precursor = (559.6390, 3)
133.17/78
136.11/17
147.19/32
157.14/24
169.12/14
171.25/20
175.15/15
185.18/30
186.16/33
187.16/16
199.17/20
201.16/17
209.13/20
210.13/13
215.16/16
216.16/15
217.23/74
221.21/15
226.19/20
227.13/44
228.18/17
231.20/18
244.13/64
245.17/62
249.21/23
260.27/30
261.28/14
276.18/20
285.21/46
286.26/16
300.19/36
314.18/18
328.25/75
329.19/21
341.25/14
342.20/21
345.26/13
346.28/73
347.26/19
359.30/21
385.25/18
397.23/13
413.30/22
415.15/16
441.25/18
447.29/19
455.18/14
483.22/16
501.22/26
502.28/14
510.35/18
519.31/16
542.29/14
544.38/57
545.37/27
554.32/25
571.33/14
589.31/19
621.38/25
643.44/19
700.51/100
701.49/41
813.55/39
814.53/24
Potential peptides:
1. DQPFTFQLGVGQVIK - 0.99
Mods: none | Molecular formula: C78H121N19O22 | Mass error: +1.1 ppm | Explained intensity: 31% | Cleavages seen: 9 of 14 | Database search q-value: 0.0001 | Protein match: peptidylprolyl isomerase (LOC413785, A0A7M7L612) | Location: 82-96 | Protein's organism: Apis mellifera | Measured neutral mass: 1675.895 Da | Stretches of unproven order: D1-Q2, P3-T5, F6-Q7, G11-Q12
Peak assignments:
133.17/78 = unassigned
136.11/17 = unassigned
147.19/32 = y1
157.14/24 = unassigned
169.12/14 = unassigned
171.25/20 = unassigned
175.15/15 = unassigned
185.18/30 = unassigned
186.16/33 = unassigned
187.16/16 = unassigned
199.17/20 = unassigned
201.16/17 = unassigned
209.13/20 = unassigned
210.13/13 = unassigned
215.16/16 = unassigned
216.16/15 = unassigned
217.23/74 = unassigned
221.21/15 = unassigned
226.19/20 = unassigned
227.13/44 = b2-17
228.18/17 = unassigned
231.20/18 = unassigned
244.13/64 = b2
245.17/62 = unassigned
249.21/23 = unassigned
260.27/30 = y2
261.28/14 = unassigned
276.18/20 = unassigned
285.21/46 = unassigned
286.26/16 = unassigned
300.19/36 = unassigned
314.18/18 = unassigned
328.25/75 = unassigned
329.19/21 = unassigned
341.25/14 = b3 or y3-18
342.20/21 = unassigned
345.26/13 = unassigned
346.28/73 = unassigned
347.26/19 = unassigned
359.30/21 = y3
385.25/18 = unassigned
397.23/13 = unassigned
413.30/22 = unassigned
415.15/16 = unassigned
441.25/18 = unassigned
447.29/19 = unassigned
455.18/14 = unassigned
483.22/16 = unassigned
501.22/26 = unassigned
502.28/14 = unassigned
510.35/18 = unassigned
519.31/16 = unassigned
542.29/14 = unassigned
544.38/57 = y5
545.37/27 = y5 iso1
554.32/25 = unassigned
571.33/14 = b5-18
589.31/19 = b5
621.38/25 = unassigned
643.44/19 = y6
700.51/100 = y7
701.49/41 = y7 iso1
813.55/39 = y8
814.53/24 = y8 iso1

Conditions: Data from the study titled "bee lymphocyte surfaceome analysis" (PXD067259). Organism(s): Apis mellifera. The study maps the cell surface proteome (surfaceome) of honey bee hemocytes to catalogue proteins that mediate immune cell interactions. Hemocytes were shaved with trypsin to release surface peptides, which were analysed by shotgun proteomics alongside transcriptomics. Conditions of this sample: material: hemocytes; extract: cell-surface tryptic shaving peptides. Proteolysis: trypsin. Recorded with HCD fragmentation (instrument: Orbitrap Exploris 240). MS2 resolution: low (0.5 m/z tolerance).